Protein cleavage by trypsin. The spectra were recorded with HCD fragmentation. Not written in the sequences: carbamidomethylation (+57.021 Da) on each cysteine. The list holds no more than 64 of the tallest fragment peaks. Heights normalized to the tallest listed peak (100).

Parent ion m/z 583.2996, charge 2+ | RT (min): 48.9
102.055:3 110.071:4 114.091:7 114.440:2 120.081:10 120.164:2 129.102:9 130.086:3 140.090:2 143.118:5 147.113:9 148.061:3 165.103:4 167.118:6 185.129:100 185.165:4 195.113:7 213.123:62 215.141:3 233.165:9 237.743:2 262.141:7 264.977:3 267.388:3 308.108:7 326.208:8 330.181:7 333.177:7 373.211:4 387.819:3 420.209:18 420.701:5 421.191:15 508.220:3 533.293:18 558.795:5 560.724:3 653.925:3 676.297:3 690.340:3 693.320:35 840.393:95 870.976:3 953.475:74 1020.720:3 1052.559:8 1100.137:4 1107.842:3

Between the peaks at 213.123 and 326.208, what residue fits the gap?
A residue mass of 113.084, that of leucine or isoleucine (L/I), matches the observed gap of 113.085.

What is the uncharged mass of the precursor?
Using (m/z − 1.00728) × 2, the mass is 1164.585 Da.

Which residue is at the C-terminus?
The residue is lysine (K).

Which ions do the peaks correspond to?
y1 +K at 147.11; y2 +D at 262.14; y3 +A at 333.18; y4 +S at 420.21; y5 +L at 533.29; y6 +C at 693.32; y7 +F at 840.39; y7^2+ at 420.70; y8 +I at 953.48; b2 +(+42.01)-AV at 213.12; b3 +I at 326.21; y1-H2O at 129.10; y1-NH3 at 130.09; y6-NH3 at 676.30; b2-H2O at 195.11; a2 at 185.13; int(FC) at 308.11; int(IFC) at 421.19; int(FCLS) at 508.22; immonium F at 120.08

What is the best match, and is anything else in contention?
* (+42.01)-AVIFCLSADK (confident, 99%)

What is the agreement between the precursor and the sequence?
The error is -0.2 ppm relative to the theoretical m/z of 583.2997.

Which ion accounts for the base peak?
m/z 185.129 corresponds to a2, i.e. the first 2 residues (AV), charge 1+, minus CO.

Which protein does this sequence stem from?
Destrin (DSTN, P60981), residues 35 to 44.

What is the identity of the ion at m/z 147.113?
It is y1 at m/z 147.113: the last residue (K), charge 1+.